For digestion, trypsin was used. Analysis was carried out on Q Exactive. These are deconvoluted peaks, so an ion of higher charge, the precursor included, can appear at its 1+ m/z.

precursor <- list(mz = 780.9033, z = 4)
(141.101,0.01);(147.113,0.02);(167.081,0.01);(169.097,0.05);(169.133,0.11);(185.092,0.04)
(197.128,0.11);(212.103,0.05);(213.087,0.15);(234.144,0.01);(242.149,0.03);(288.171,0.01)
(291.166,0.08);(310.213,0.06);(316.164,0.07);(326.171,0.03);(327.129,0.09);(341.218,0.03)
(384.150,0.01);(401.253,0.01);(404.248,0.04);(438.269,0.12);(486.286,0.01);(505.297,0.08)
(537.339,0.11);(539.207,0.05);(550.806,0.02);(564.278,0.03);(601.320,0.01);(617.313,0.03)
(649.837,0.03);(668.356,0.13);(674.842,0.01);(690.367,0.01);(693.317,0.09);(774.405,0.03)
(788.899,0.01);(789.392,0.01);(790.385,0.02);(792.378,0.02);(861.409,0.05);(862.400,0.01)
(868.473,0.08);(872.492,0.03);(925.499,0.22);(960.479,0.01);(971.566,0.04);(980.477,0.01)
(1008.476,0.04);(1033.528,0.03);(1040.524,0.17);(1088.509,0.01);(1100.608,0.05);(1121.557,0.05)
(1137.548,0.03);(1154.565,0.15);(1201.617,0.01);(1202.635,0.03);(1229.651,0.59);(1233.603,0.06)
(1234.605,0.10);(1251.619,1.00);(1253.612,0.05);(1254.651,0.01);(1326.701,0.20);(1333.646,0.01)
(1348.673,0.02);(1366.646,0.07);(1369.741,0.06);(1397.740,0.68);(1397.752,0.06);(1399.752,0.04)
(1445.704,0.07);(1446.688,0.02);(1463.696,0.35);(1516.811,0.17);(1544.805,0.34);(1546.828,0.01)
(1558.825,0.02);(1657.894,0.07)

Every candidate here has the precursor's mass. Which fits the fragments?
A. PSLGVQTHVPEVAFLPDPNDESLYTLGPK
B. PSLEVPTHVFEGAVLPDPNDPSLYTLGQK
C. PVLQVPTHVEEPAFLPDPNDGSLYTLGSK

C, which is PVLQVPTHVEEPAFLPDPNDGSLYTLGSK. The matched b and y ions number 3 for A, 2 for B and 28 for C.

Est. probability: 99%
Fragment matches: 1251.619: y12+, 1397.740: b13+, 1229.651: b11+, 1463.696: y14+, 1544.805: b14+, 925.499: y9+, 1326.701: b12+, 1516.811: a14+, 1040.524: y10+, 1154.565: y11+, 213.087: internal PD, 668.356: y6+, 438.269: b4+, 537.339: b5+, 197.128: b2+, 169.133: a2+, 693.317: internal PTHVEE, 327.129: internal DPN, 505.297: y5+, 291.166: y3+, 868.473: y8+, 316.164: internal PAF, 1657.894: b15+, 1366.646: y13+, 1233.603: y12-H2O+, 310.213: b3+, 1369.741: a13+, 212.103: internal PN, 169.097: internal PA, 1100.608: b10+, 539.207: internal PDPND, 404.248: y4+, 185.092: internal PD-CO, 971.566: b9+, 242.149: internal LQ, 341.218: internal VLQ, 326.171: y6-NH3++, 617.313: y12-H2O++, 564.278: internal PTHVE, 1137.548: y11-NH3+, 872.492: b8+, 147.113: y1+, 550.806: b10++, 141.101: internal PA-CO, 690.367: b13-H2O++, 1333.646: y25-NH3++, 486.286: b9++, 234.144: y2+, 788.899: y15++, 384.150: internal PNDG